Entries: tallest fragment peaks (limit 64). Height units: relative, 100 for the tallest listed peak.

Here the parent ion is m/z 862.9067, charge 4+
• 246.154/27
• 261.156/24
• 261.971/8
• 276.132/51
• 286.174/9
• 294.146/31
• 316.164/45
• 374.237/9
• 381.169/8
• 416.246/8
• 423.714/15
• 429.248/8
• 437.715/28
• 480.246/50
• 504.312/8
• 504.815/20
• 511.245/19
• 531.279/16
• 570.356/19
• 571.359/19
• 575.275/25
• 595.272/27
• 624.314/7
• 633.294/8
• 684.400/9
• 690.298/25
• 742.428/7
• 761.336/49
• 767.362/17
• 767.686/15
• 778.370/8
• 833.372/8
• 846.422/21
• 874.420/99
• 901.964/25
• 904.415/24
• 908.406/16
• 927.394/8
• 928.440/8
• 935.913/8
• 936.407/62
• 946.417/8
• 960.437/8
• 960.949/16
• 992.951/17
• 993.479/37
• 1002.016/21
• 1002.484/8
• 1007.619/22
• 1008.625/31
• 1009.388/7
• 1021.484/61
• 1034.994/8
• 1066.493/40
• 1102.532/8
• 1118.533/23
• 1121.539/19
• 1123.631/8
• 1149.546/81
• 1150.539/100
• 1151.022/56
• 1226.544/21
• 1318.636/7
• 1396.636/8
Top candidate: FRC(+57.02)PEALFQPAFLGMESAGIHETTYN(+0.98)SVM(+15.99)K
Reliability: 90%
Mods: carbamidomethylation on C3, deamidation on N26 and oxidation on M29; Molecular formula: C153H230N38O47S3; Theoretical neutral mass: 3447.5938 Da; Explained intensity: 65%; Bonds covered: 14 of 29; Source protein: Actin (actin, Q7YTV5); Measured neutral mass: 3447.598 Da; Stretches of unproven order: F1-E5, P10-A11, G14-A18, G19-I20, H21-E22, T23-Y25, S27-V28, M29-K30
What each peak is: 294.146 y2, 480.246 y4, 595.272 y5, 960.437 y8, 1226.544 y10, 1396.636 y12, 936.407 y17^2+, 992.951 y18^2+, 1066.493 y19^2+, 1150.539 y21^2+, 767.362 y21^3+, 690.298 b5, 761.336 b6, 381.169 b6^2+, 874.420 b7, 437.715 b7^2+, 1021.484 b8, 511.245 b8^2+, 1149.546 b9, 575.275 b9^2+, 416.246 y4-64, 531.279 y5-64, 833.372 y15-18^2+, 927.394 y17-18^2+, 960.949 y18-64^2+, 1118.533 y21-64^2+, 846.422 a7, 276.132 int(FQ), 316.164 int(PAF), 429.248 int(PAFL)

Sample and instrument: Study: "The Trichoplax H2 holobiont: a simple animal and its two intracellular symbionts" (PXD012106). The sample material stems from Trichoplax sp. H2. Proteins were digested with trypsin. The mass spectrometer used was Q Exactive, with HCD as the fragmentation method.